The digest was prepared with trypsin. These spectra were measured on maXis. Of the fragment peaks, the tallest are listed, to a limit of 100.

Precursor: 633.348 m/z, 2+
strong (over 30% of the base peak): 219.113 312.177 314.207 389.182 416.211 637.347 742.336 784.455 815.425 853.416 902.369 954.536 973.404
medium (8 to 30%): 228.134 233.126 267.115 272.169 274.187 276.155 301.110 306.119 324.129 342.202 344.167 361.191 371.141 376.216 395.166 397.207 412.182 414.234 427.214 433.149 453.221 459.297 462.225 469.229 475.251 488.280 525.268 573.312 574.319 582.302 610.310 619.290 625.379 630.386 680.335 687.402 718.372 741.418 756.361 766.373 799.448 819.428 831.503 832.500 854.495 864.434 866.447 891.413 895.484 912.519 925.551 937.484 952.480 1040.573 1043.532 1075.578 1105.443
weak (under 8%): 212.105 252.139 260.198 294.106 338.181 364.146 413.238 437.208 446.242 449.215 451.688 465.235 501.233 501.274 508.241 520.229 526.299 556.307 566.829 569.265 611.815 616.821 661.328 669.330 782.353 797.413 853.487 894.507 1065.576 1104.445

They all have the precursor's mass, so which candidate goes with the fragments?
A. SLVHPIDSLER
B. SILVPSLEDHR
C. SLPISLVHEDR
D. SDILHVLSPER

Which one? B, SILVPSLEDHR. How many b and y ions does each candidate match? 1 for A, 8 for B, 1 for C and 0 for D.

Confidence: near certain, 99%
Annotation:
mz,ion
312.18,y2 +HR
669.33,y5 +LED
756.36,y6 +S
853.42,y7 +P
427.21,y7++
952.48,y8 +V
1065.58,y9 +L
314.21,b3 +SIL